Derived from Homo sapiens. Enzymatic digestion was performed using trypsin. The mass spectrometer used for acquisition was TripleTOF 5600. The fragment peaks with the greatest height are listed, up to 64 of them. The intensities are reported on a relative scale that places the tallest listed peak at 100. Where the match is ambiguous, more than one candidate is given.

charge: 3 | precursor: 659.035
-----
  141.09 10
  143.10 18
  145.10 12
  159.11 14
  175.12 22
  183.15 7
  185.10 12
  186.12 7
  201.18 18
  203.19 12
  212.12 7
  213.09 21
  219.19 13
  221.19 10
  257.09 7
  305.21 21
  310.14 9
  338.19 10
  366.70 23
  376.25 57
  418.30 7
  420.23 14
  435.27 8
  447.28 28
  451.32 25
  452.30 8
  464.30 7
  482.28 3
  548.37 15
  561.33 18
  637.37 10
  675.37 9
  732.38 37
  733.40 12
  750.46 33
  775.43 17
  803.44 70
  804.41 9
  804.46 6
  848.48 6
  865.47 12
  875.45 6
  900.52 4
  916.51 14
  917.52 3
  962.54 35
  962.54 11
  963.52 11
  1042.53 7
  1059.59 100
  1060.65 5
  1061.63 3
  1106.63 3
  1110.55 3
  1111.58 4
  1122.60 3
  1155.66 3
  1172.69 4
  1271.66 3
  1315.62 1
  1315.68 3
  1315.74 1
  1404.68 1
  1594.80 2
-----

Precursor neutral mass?
Result 1974.083 Da; calc: (m/z − 1.00728) × 3.

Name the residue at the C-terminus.
R, that is, arginine.

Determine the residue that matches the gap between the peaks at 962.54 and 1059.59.
The distance between the peaks is 97.05, which fits the residue mass of proline (P), 97.05.

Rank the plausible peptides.
[+304.2054]-AANNGALPPDLSYIVR - 99%

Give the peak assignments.
175.12 (y1), 213.09 (int PD), 305.21 (whole tag), 310.14 (int PPD), 376.25 (b1), 447.28 (b2), 561.33 (b3), 637.37 (y5), 675.37 (b4), 750.46 (y6), 775.43 (a6), 803.44 (b6), 865.47 (y7), 916.51 (b7), 962.54 (y8), 1059.59 (y9), 1155.66 (y10-17)

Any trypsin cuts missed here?
No site was missed.

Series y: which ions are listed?
y1, y5, y6, y7, y8 and y9.

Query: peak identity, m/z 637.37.
The peak at m/z 637.37 is the ion y5, which here means the last 5 residues (SYIVR), charge 1+.